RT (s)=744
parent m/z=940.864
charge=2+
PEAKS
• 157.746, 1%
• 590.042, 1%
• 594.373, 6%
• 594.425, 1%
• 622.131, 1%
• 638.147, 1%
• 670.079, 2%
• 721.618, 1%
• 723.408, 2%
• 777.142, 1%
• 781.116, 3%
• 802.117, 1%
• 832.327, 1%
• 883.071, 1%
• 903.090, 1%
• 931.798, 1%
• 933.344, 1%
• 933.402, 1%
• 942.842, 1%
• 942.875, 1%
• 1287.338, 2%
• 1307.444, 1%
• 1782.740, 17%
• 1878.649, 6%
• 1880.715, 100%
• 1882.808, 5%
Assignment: HQAS(ph)DS(ph)ENEEPPKPR
ID confidence: 0.60
Neutral mass: 1879.713 Da
Fragment annotation:
594.37	y5+
723.41	y6+ +E
1287.34	b10+
1880.72	parent+

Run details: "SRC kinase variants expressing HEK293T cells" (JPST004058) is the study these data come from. The sample was prepared from Homo sapiens. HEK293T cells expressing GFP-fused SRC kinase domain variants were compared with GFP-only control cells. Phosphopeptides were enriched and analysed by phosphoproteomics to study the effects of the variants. Recorded for this sample: strain: HEK293T; material: cell lysate; extract: TiO2 phosphopeptide enrichment. Protein cleavage by trypsin.